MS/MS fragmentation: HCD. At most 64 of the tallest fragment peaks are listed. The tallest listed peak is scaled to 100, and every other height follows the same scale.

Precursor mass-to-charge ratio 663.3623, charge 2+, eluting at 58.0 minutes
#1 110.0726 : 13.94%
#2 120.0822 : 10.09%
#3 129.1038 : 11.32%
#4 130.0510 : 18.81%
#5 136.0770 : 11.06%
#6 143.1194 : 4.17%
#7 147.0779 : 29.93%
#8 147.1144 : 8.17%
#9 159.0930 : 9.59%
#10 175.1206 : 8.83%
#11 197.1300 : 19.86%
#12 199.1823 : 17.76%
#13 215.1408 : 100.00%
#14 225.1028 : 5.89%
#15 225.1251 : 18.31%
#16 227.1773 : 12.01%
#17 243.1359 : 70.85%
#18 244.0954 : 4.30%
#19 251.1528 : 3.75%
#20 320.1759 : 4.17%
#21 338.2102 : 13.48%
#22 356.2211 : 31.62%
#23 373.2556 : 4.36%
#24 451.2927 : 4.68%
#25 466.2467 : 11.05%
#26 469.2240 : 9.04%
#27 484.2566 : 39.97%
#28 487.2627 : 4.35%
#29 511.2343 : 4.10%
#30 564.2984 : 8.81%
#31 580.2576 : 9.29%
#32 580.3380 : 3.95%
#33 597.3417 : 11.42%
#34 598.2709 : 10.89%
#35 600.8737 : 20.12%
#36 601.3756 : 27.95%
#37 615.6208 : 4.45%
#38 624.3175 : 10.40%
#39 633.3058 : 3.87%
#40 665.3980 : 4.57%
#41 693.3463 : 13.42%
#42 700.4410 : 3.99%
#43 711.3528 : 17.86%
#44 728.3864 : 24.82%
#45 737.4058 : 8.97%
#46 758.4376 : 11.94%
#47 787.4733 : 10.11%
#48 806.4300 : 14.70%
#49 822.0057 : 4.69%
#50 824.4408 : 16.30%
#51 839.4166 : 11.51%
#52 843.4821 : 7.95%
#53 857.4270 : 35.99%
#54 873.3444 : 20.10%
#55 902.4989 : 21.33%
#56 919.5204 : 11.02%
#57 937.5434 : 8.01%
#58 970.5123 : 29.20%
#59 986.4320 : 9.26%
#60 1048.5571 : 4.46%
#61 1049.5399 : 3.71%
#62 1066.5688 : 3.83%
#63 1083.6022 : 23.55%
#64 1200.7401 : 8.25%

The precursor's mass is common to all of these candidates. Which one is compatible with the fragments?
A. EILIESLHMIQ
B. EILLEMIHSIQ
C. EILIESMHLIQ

B, sequence EILLEMIHSIQ.

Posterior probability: 0.99
Peak assignments: 110.0726 [imm. H] | 130.0510 [y1-NH3] | 147.0779 [y1] | 199.1823 [internal-IL-CO] | 215.1408 [a2] | 225.1028 [internal-HS] | 225.1251 [b2-H2O] | 227.1773 [internal-IL] | 243.1359 [b2] | 251.1528 [internal-IH] | 338.2102 [b3-H2O] | 356.2211 [b3] | 451.2927 [b4-H2O] | 466.2467 [y4-H2O] | 469.2240 [internal-MIHS] | 484.2566 [y4] | 487.2627 [internal-LLEM] | 580.3380 [b5-H2O] | 597.3417 [y5] | 711.3528 [y6-NH3] | 728.3864 [y6] | 839.4166 [y7-H2O] | 857.4270 [y7] | 970.5123 [y8] | 1048.5571 [b9-H2O] | 1066.5688 [b9] | 1083.6022 [y9]